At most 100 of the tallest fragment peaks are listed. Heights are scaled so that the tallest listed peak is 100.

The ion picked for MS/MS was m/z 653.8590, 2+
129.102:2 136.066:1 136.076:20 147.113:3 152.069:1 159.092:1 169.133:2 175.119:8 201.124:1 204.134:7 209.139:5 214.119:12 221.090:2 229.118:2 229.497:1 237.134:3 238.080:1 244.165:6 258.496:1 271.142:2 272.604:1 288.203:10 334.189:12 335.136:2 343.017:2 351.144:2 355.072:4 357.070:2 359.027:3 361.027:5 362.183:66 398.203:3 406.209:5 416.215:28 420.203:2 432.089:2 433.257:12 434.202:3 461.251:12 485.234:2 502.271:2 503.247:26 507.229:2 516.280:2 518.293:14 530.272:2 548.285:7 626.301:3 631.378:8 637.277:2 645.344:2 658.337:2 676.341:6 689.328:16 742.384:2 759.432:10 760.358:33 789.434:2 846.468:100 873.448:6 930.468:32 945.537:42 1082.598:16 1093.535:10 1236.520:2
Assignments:
846.468  y7
362.183  b3
945.537  y8
1082.598  y9
518.293  y4
334.189  a3
433.257  a4
461.251  b4
288.203  y2
759.432  y6
631.378  y5
175.119  y1
548.285  b5
676.341  b6
873.448  b8-NH3
209.139  internal-HV-CO
237.134  internal-HV
530.272  b5-H2O
645.344  precursor-NH3++
658.337  b6-H2O
Assignment: [Gln->pyro-Glu]-QIHVSQITELR (prob. 0.99)
Modifications: cyclisation to pyroglutamate on the N-terminus
Share of listed intensity explained: 57%
Protein's organism: Trichoplusia ni
Precursor neutral mass: 1305.703 Da
Residues whose order the peaks leave open: Q1-I2, T8-E9

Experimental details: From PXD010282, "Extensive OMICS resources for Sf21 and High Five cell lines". Species in the dataset: Spodoptera frugiperda and Trichoplusia ni. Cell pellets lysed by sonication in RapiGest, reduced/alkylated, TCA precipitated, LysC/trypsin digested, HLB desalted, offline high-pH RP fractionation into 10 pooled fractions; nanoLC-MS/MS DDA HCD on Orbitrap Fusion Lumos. Sample conditions: strain: High Five; material: cells; extract: tryptic peptides, high pH reversed-phase prefractionated; method: MaxQuant Andromeda peak list, HCD FTMS. Enzyme used for proteolysis: trypsin. Multiply charged fragments may be listed at their singly charged m/z, since the data were charge-deconvoluted.